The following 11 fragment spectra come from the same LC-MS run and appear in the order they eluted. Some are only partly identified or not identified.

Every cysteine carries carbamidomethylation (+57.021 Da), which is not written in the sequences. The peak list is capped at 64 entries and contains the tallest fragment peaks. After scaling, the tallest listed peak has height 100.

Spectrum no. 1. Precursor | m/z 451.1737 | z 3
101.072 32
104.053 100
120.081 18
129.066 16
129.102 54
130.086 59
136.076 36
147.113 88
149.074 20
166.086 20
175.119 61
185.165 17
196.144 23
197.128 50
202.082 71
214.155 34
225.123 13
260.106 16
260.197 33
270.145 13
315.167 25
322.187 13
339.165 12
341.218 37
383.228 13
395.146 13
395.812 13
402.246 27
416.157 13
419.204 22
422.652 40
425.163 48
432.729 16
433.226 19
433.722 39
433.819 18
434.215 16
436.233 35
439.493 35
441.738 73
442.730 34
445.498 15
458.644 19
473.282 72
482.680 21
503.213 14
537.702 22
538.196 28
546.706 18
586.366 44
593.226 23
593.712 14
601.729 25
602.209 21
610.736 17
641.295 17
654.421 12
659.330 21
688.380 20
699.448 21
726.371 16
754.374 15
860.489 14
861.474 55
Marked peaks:
- 175.119: y1+ +R
- 322.187: y2+ +F
- 436.233: y3+ +N
- 482.680: y7++
- 546.706: y8++ +Q
- 610.736: y9++ +Q
- 260.106: b2+ +MQ
- 419.204: y3-NH3+
- 537.702: y8-H2O++
- 538.196: y8-NH3++
- 601.729: y9-H2O++
- 445.498: precursor-NH3+++
- 101.072: imm(Q)
- 104.053: imm(M)
- 120.081: imm(F)
- 136.076: imm(Y)
Match: MQQDYPDNFR and a calcium ion in place of two protons (+37.947 Da), position not fixed by the fragments
Posterior probability: 0.90
Other possibilities: none in contention

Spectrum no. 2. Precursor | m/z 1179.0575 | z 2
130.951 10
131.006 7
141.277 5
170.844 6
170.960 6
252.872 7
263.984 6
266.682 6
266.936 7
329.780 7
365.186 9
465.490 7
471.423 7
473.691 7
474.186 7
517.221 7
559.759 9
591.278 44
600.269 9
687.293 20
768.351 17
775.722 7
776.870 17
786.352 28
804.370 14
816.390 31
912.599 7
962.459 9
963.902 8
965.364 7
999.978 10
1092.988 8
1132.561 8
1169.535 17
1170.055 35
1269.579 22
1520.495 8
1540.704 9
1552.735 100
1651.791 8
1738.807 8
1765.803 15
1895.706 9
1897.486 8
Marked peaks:
- 365.186: y3+ +MSK
- 591.278: y5+ +PE
- 816.390: y7+ +PQ
- 1269.579: y11+
- 1552.735: y14+ +PSV
- 776.870: y14++
- 1651.791: y15+ +V
- 517.221: b6+
- 804.370: b9+ +TSV
- 1540.704: b16+
- 1765.803: b18+ +PQ
- 768.351: y14-NH3++
- 687.293: b8-H2O+
- 786.352: b9-H2O+
- 1169.535: precursor-H2O++
Match: TAGETGTSVPSVTHNTPQPEMSK isolated at M+1
Posterior probability: 0.90
Other possibilities: none in contention

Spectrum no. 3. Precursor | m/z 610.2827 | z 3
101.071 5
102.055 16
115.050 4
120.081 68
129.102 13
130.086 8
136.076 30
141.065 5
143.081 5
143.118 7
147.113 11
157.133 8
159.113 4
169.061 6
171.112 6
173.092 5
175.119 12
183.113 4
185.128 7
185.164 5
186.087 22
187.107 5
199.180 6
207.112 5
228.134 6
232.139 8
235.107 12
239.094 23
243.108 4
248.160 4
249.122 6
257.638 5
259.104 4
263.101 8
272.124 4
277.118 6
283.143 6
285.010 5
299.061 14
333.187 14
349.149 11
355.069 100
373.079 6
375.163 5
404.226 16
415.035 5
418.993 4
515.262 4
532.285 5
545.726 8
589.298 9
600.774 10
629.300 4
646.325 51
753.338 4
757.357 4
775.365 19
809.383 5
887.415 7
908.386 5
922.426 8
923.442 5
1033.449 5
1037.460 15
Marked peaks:
- 175.119: y1+ +R
- 232.139: y2+ +G
- 333.187: y3+ +T
- 404.226: y4+ +A
- 532.285: y5+ +Q
- 589.298: y6+ +G
- 646.325: y7+ +G
- 775.365: y8+ +E
- 922.426: y9+ +F
- 1037.460: y10+ +D
- 186.087: b2+ +AN
- 349.149: b3+ +Y
- 515.262: y5-NH3+
- 257.638: y5-H2O++
- 629.300: y7-NH3+
- 757.357: y8-H2O+
- 169.061: b2-NH3+
- 115.050: internal GG
- 143.118: internal GI-CO
- 171.112: internal GI
- 173.092: internal AT
- 207.112: internal YA-CO
- 235.107: internal YA
- 243.108: internal GGQ
- 249.122: internal FE-CO
- 259.104: internal SNG
- 263.101: internal DF
- 277.118: internal FE
- 101.071: imm(Q)
- 102.055: imm(E)
- 120.081: imm(F)
- 136.076: imm(Y)
Match: ANYASNGIDFEGGQATGR isolated at M+1
Posterior probability: 0.98
Other possibilities: none in contention

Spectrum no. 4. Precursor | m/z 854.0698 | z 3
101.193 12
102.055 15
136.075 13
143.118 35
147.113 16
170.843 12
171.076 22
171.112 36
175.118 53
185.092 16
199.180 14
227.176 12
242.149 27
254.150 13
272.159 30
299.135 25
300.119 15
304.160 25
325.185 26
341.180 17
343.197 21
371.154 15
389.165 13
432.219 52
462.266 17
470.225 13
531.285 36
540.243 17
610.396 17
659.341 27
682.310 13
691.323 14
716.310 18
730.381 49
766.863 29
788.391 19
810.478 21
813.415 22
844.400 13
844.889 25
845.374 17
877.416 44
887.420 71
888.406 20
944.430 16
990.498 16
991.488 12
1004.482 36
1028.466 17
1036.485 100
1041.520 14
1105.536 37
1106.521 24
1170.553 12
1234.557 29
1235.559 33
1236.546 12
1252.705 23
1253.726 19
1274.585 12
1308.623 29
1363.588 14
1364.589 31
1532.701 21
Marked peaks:
- 175.118: y1+ +R
- 991.488: y8+
- 1106.521: y9+ +D
- 1532.701: y13+
- 766.863: y13++
- 887.420: y16++ +PGS
- 944.430: y17++ +N
- 1036.485: y19++ +PS
- 171.112: b2+ +AV
- 272.159: b3+ +T
- 730.381: y6-NH3+
- 1235.559: y23-H2O++
- 254.150: b3-H2O+
- 341.180: b4-H2O+
- 470.225: b5-H2O+
- 143.118: a2+
- 299.135: internal PSN
- 540.243: internal PSNPGS
- 102.055: imm(E)
Match: AVTSEPSNPGSP[+15.9949]AELDDEAEMLKR isolated at M+1
Posterior probability: 0.65
Other possibilities: AVTSEPSNPGSPAELDDEAEM[+15.9949]LKR isolated at M+1, 0.15; AVTSEPSNP[+15.9949]GSPAELDDEAEMLKR isolated at M+1, 0.10
Localization is not certain.

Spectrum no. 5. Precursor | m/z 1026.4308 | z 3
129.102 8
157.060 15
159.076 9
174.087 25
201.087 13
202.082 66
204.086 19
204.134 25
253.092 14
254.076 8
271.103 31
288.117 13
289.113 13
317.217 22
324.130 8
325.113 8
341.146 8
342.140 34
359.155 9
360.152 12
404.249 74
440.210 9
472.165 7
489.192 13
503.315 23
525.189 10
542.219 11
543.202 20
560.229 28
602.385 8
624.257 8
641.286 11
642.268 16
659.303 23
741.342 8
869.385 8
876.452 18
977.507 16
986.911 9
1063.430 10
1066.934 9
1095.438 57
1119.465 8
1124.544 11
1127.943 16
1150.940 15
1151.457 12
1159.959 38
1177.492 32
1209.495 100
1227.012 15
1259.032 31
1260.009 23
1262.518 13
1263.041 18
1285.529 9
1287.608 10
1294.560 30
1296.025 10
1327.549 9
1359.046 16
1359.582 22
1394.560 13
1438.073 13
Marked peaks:
- 204.134: y2+ +GK
- 317.217: y3+ +L
- 404.249: y4+ +S
- 503.315: y5+ +V
- 602.385: y6+ +V
- 876.452: y9+ +GGC
- 977.507: y10+ +T
- 1124.544: y11+ +M[+15.9949]
- 1287.608: y12+ +Y
- 986.911: y18++
- 1066.934: y19++ +C
- 1095.438: y20++ +G
- 1159.959: y21++ +E
- 1209.495: y22++ +V
- 1259.032: y23++ +V
- 1294.560: y24++ +A
- 1359.046: y25++ +E
- 202.082: b2+ +NS
- 289.113: b3+ +S
- 360.152: b4+ +A
- 489.192: b5+ +E
- 560.229: b6+ +A
- 659.303: b7+ +V
- 129.102: y1-H2O+
- 1150.940: y21-H2O++
- 1151.457: y21-NH3++
- 1177.492: y22-CH4SO++
- 1285.529: y24-H2O++
- 271.103: b3-H2O+
- 342.140: b4-H2O+
- 472.165: b5-NH3+
- 542.219: b6-H2O+
- 543.202: b6-NH3+
- 641.286: b7-H2O+
- 642.268: b7-NH3+
- 741.342: b8-NH3+
- 869.385: b9-H2O+
- 174.087: a2+
- 159.076: internal SA
- 201.087: internal AE
- 253.092: internal DH
- 288.117: internal SAE
- 359.155: internal SAEA
Match: NSSAEAVVEGCGDHSCEYM[+15.9949]TGGCVVSLGK isolated at M+1
Posterior probability: 0.99
Other possibilities: none in contention

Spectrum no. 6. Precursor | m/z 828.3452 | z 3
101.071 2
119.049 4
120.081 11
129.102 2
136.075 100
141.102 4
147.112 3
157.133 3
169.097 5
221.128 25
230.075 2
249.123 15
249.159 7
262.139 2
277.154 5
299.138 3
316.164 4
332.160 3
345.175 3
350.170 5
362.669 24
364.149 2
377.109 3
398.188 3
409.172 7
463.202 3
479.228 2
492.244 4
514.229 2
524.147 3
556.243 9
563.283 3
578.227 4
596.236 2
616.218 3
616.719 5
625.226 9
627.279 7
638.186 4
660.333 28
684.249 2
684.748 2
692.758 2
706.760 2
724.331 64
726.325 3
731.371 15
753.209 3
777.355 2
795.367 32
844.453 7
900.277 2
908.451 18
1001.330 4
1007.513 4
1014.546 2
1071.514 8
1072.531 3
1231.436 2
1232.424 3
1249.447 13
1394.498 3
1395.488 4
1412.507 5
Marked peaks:
- 147.112: y1+ +K
- 262.139: y2+ +D
- 409.172: y3+ +M[+15.9949]
- 556.243: y4+ +F
- 627.279: y5+ +A
- 724.331: y6+ +P
- 362.669: y6++
- 795.367: y7+ +A
- 398.188: y7++
- 908.451: y8+ +I
- 1071.514: y9+ +Y
- 249.123: b2+ +TF
- 350.170: b3+ +T
- 1249.447: b10+
- 1412.507: b11+ +Y
- 129.102: y1-H2O+
- 345.175: y3-CH4SO+
- 492.244: y4-CH4SO+
- 563.283: y5-CH4SO+
- 660.333: y6-CH4SO+
- 731.371: y7-CH4SO+
- 777.355: y7-H2O+
- 844.453: y8-CH4SO+
- 1007.513: y9-CH4SO+
- 332.160: b3-H2O+
- 479.228: b4-H2O+
- 1231.436: b10-H2O+
- 1232.424: b10-NH3+
- 1394.498: b11-H2O+
- 1395.488: b11-NH3+
- 221.128: a2+
- 141.102: internal AP-CO
- 169.097: internal AP
- 230.075: internal DN
- 249.159: internal YI-CO
- 277.154: internal YI
- 316.164: internal PAF
- 364.149: internal TFD
- 463.202: internal PAFM[+15.9949]
- 524.147: internal DNM[+31.9898]M
- 578.227: internal PAFM[+15.9949]D
- 120.081: imm(F)
- 136.075: imm(Y)
Match: TFTFDNM[+31.9898]MNDYYIAPAFM[+15.9949]DK
Posterior probability: 0.45
Other possibilities: TFTFDNMM[+31.9898]NDYYIAPAFM[+15.9949]DK, 0.40; something else, 0.15
Localization is not certain.

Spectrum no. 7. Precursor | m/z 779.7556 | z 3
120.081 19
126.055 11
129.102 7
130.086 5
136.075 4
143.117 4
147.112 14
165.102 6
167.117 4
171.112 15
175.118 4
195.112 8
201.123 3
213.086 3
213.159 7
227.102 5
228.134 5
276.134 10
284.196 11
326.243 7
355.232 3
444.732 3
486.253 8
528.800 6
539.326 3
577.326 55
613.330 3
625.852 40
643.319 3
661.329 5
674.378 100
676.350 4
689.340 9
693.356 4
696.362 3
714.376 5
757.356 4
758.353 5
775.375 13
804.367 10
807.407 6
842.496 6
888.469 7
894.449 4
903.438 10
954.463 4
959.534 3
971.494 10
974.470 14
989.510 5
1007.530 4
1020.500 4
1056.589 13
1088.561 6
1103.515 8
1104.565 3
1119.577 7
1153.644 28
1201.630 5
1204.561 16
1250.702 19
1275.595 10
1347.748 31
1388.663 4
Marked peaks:
- 147.112: y1+ +K
- 676.350: y6+
- 959.534: y9+ +ALV
- 1056.589: y10+ +P
- 528.800: y10++
- 1153.644: y11+ +P
- 577.326: y11++
- 1250.702: y12+ +P
- 625.852: y12++
- 1347.748: y13+ +P
- 674.378: y13++
- 276.134: b2+ +FQ
- 661.329: b7+
- 775.375: b8+ +N
- 989.510: b10+ +LT
- 129.102: y1-H2O+
- 130.086: y1-NH3+
- 643.319: b7-H2O+
- 757.356: b8-H2O+
- 971.494: b10-H2O+
- 143.117: internal GI-CO
- 167.117: internal PP-CO
- 171.112: internal GI
- 195.112: internal PP
- 213.159: internal LV
- 228.134: internal IN
- 284.196: internal ALV
- 120.081: imm(F)
- 758.353: b8-H2O+ isotope
Match: FQGGTGINLTPPPPALVSEEAIK isolated at M+1
Posterior probability: 0.99
Other possibilities: none in contention

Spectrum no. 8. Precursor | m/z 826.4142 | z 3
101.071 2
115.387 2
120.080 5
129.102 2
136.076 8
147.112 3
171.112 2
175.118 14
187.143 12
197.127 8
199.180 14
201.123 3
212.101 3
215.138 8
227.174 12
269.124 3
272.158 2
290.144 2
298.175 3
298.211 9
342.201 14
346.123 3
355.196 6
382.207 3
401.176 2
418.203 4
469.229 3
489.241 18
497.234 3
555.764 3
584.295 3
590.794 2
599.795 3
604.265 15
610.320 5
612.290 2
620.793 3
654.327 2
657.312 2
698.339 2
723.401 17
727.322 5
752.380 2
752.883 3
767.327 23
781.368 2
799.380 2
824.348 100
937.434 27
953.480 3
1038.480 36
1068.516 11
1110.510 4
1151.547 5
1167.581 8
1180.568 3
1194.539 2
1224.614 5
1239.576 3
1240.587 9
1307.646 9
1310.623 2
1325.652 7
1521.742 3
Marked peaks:
- 175.118: y1+ +R
- 290.144: y2+ +D
- 418.203: y3+ +Q
- 489.241: y4+ +A
- 604.265: y5+ +D
- 767.327: y6+ +Y
- 824.348: y7+ +G
- 937.434: y8+ +L
- 1038.480: y9+ +T
- 227.174: b2+ +LL
- 342.201: b3+ +D
- 610.320: b6+ +PNG
- 723.401: b7+ +L
- 953.480: b9+ +TE
- 1068.516: b10+ +D
- 1167.581: b11+ +V
- 1224.614: b12+ +G
- 1325.652: b13+ +T
- 401.176: y3-NH3+
- 1307.646: b13-H2O+
- 199.180: a2+
- 171.112: internal GL
- 187.143: internal LT-CO
- 197.127: internal LT-H2O
- 212.101: internal PN
- 215.138: internal LT
- 269.124: internal PNG
- 272.158: internal GLT
- 346.123: internal TED
- 382.207: internal PNGL
- 101.071: imm(Q)
- 136.076: imm(Y)
Match: LLDPNGLTEDVGTITLGYDAQDR isolated at M+1
Posterior probability: 0.99
Other possibilities: none in contention

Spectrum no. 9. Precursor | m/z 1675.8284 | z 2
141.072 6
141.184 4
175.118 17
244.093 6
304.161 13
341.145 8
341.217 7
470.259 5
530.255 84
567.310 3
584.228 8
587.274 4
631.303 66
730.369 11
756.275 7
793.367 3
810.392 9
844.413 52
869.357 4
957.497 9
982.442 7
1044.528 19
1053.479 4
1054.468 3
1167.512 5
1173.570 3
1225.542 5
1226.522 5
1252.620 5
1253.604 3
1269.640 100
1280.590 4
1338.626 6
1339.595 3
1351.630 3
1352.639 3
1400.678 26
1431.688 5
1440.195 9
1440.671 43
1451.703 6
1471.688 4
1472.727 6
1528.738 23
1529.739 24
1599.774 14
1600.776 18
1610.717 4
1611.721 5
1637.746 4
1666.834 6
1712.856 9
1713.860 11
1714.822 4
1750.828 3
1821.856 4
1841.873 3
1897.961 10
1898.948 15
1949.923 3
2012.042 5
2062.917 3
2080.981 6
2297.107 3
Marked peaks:
- 175.118: y1+ +R
- 304.161: y2+ +E
- 530.255: y4+ +PE
- 631.303: y5+ +T
- 730.369: y6+ +V
- 844.413: y7+ +N
- 957.497: y8+ +I
- 1044.528: y9+ +S
- 1269.640: y11+ +PQ
- 1400.678: y12+ +M
- 1528.738: y14+ +GA
- 1599.774: y15+ +A
- 1712.856: y16+ +L
- 1440.671: y29++
- 341.217: b3+ +LIN
- 470.259: b4+ +E
- 567.310: b5+ +P
- 810.392: b8+ +GGE
- 1053.479: b11+ +GGE
- 1225.542: b13+ +GD
- 1338.626: b14+ +L
- 1451.703: b15+ +L
- 1637.746: b17+ +GQ[+0.9840]
- 1750.828: b18+ +L
- 1949.923: b21+ +AGA
- 2080.981: b22+ +M
- 1252.620: y11-NH3+
- 1431.688: y29-H2O++
- 793.367: b8-NH3+
- 244.093: internal NE
- 341.145: internal NEP
- 1529.739: y14+ isotope
- 1600.776: y15+ isotope
- 1713.860: y16+ isotope
Match: LINEPGGEGGEGDLLGQ[+0.9840]LAGAMPQSINVTPEER isolated at M+1
Posterior probability: 0.85
Other possibilities: LINEPGGEGGEGDLLGQLAGAMPQSINVTPEER isolated at M+2, 0.05
Deamidation and a 13C precursor both add about 1 Da.

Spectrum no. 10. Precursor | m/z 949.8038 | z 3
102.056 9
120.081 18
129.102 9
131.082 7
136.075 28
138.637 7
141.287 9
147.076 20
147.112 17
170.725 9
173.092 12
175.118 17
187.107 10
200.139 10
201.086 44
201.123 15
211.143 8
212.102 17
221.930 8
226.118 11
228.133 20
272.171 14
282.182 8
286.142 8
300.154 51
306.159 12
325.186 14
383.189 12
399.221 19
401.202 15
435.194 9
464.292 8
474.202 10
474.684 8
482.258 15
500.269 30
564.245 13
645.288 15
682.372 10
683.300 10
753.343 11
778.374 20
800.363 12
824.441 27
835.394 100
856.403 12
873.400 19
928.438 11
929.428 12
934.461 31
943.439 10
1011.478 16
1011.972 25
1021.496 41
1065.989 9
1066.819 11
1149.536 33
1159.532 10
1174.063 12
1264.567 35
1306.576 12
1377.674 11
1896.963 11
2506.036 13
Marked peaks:
- 175.118: y1+ +R
- 306.159: y2+ +M
- 435.194: y3+ +E
- 564.245: y4+ +E
- 778.374: y6+ +TL
- 835.394: y7+ +G
- 934.461: y8+ +V
- 1021.496: y9+ +S
- 1149.536: y11+ +GA
- 1264.567: y12+ +D
- 1377.674: y13+ +L
- 1011.478: y19++
- 201.086: b2+ +AE
- 300.154: b3+ +V
- 399.221: b4+ +V
- 500.269: b5+ +T
- 824.441: b8+ +PNL
- 482.258: b5-H2O+
- 173.092: a2+
- 187.107: internal SV
- 200.139: internal NL-CO
- 201.123: internal VT
- 211.143: internal LP
- 212.102: internal PN
- 228.133: internal NL
- 325.186: internal PNL
- 401.202: internal GTLE
- 645.288: internal PEASM[+15.9949]L
- 102.056: imm(E)
- 1011.972: y19++ isotope
Match: AEVVTPNLPEASM[+15.9949]LLDGASVGTLEEMR isolated at M+2
Posterior probability: 0.95
Other possibilities: none in contention

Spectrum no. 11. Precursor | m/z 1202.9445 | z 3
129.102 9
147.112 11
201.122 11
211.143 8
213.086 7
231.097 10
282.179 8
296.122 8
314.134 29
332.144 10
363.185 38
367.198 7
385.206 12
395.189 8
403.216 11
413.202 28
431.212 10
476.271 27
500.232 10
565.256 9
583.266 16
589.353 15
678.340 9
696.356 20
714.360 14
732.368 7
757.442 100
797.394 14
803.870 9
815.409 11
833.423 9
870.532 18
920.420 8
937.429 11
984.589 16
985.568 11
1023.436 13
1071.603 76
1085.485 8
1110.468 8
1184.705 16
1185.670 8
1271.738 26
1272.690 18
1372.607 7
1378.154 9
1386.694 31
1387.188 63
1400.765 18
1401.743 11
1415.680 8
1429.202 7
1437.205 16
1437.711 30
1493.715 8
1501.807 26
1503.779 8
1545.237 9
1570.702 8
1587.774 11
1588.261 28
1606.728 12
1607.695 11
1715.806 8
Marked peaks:
- 147.112: y1+ +K
- 363.185: y3+ +SE
- 476.271: y4+ +L
- 589.353: y5+ +L
- 757.442: y7+ +PA
- 870.532: y8+ +L
- 984.589: y9+ +N
- 1071.603: y10+ +S
- 1184.705: y11+ +I
- 1271.738: y12+ +S
- 1400.765: y13+ +E
- 1501.807: y14+ +T
- 1386.694: y26++
- 1437.205: y27++ +T
- 1587.774: y30++ +STL
- 231.097: b2+ +ET
- 332.144: b3+ +T
- 431.212: b4+ +V
- 732.368: b7+ +STL
- 833.423: b8+ +T
- 1715.806: b16+
- 129.102: y1-H2O+
- 1378.154: y26-NH3++
- 213.086: b2-H2O+
- 314.134: b3-H2O+
- 413.202: b4-H2O+
- 500.232: b5-H2O+
- 714.360: b7-H2O+
- 815.409: b8-H2O+
- 1415.680: b27-H2O++
- 403.216: a4+
- 201.122: internal TV
- 211.143: internal LP
- 282.179: internal LPA
- 1387.188: y26++ isotope
- 1437.711: y27++ isotope
Match: ETTVSTLTPNEDDKALSDSVTESISNLPALLSEK isolated at M+2
Posterior probability: 0.95
Other possibilities: none in contention

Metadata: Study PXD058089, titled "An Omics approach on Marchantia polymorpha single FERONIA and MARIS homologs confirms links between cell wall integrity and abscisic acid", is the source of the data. The sample analysed here came from Marchantia polymorpha. Digest: trypsin. Spectra were acquired by HCD fragmentation; the instrument was Q Exactive Plus.